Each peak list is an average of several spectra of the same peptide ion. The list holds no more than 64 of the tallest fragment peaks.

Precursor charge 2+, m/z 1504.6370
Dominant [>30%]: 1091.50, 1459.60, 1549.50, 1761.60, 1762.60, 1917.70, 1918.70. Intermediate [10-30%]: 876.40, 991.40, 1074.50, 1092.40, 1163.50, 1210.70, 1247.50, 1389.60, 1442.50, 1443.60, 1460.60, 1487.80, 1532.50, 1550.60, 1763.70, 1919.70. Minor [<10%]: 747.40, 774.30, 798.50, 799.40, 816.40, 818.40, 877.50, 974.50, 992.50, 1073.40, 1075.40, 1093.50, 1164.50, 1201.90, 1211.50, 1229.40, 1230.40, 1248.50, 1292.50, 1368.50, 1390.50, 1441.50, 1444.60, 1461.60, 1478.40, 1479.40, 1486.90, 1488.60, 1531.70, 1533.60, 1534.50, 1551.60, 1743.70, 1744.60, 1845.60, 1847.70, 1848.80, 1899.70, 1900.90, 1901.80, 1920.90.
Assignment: C(cam)ISIDKVC(cam)DGVPDC(cam)PEGDDENNVTSGR (90%)
Molecular formula: C118H190N36O50S3
Explained intensity: 82%
From protein: Low-density lipoprotein receptor-related protein 2 (Lrp2, P98158)
Protein positions: 278-304
Residues the ladder does not order: C1-D5, K6-V7, C8-D9, G10-V11, P12-D13, G17-D18, N21-R27
Peaks accounted for: [(747.40, "y7"), (876.40, "y8"), (991.40, "y9"), (1163.50, "y11"), (1292.50, "y12"), (1389.60, "y13"), (1549.50, "y14"), (1761.60, "y16"), (1917.70, "y18"), (1210.70, "y22++"), (816.40, "b7"), (1091.50, "b9"), (1247.50, "b11"), (1459.60, "b13"), (1845.60, "b16"), (1531.70, "y14-H2O"), (1532.50, "y14-NH3"), (1743.70, "y16-H2O"), (1744.60, "y16-NH3"), (1899.70, "y18-H2O"), (798.50, "b7-H2O"), (799.40, "b7-NH3"), (1073.40, "b9-H2O"), (1074.50, "b9-NH3"), (1229.40, "b11-H2O"), (1230.40, "b11-NH3"), (1441.50, "b13-H2O"), (1442.50, "b13-NH3"), (877.50, "y8 isotope"), (992.50, "y9 isotope"), (1075.40, "b9-NH3 isotope"), (1092.40, "b9 isotope"), (1164.50, "y11 isotope"), (1248.50, "b11 isotope"), (1390.50, "y13 isotope"), (1443.60, "b13-NH3 isotope"), (1460.60, "b13 isotope"), (1533.60, "y14-NH3 isotope"), (1550.60, "y14 isotope"), (1762.60, "y16 isotope"), (1918.70, "y18 isotope")]

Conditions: The analysed material came from Rattus norvegicus. Fragment ions were generated by CID. Low-resolution MS/MS; allow 0.5 m/z on fragment masses.